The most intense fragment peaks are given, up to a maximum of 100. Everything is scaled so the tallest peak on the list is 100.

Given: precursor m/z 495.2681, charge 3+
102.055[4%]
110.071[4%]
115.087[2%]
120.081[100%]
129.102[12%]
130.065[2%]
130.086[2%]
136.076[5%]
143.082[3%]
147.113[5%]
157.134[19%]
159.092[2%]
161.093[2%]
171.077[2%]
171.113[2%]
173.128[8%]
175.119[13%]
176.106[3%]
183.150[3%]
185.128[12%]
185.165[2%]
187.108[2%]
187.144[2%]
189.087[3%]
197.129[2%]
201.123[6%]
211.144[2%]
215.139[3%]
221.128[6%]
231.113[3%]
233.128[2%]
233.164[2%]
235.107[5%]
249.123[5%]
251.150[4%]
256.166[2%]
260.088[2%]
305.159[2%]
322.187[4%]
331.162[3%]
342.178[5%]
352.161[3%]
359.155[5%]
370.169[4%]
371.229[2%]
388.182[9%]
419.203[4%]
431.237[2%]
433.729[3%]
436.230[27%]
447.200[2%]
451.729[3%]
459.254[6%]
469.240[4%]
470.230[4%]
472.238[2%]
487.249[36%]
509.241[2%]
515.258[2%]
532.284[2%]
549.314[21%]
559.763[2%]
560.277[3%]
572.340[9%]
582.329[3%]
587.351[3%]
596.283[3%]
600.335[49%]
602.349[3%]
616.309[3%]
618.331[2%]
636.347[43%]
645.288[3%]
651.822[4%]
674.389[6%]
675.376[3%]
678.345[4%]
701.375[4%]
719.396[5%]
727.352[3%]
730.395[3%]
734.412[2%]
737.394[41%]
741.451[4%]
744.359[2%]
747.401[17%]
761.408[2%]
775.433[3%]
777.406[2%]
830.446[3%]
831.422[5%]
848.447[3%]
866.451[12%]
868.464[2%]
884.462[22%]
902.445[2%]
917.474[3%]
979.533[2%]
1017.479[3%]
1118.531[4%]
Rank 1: KGSDVIFTSINFR (confident, 99%)
Modifications: none; Monoisotopic mass: 1482.7831 Da; Precursor error: -0.4 ppm; Matched intensity: 70%; Cleavages seen: 10 of 12; Residues whose order the peaks leave open: G2-D4
Ions assigned:
175.119 → y1
322.187 → y2
436.230 → y3
549.314 → y4
636.347 → y5
737.394 → y6
884.462 → y7
678.345 → y12^2+
388.182 → b4
487.249 → b5
600.335 → b6
747.401 → b7
848.447 → b8
305.159 → y2-NH3
419.203 → y3-NH3
532.284 → y4-NH3
618.331 → y5-H2O
866.451 → y7-H2O
433.729 → y7-H2O^2+
979.533 → y8-H2O
370.169 → b4-H2O
469.240 → b5-H2O
582.329 → b6-H2O
830.446 → b8-H2O
831.422 → b8-NH3
917.474 → b9-H2O
459.254 → a5
572.340 → a6
161.093 → internal-TS-CO
171.077 → internal-TS-H2O
173.128 → internal-SI-CO
189.087 → internal-TS
201.123 → internal-SI
221.128 → internal-FT-CO
231.113 → internal-FT-H2O
249.123 → internal-FT
260.088 → internal-GSD
359.155 → internal-GSDV
120.081 → imm. F

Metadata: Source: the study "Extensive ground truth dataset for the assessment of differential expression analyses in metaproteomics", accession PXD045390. Digest: trypsin. Recorded with HCD fragmentation (instrument: Orbitrap Exploris 480).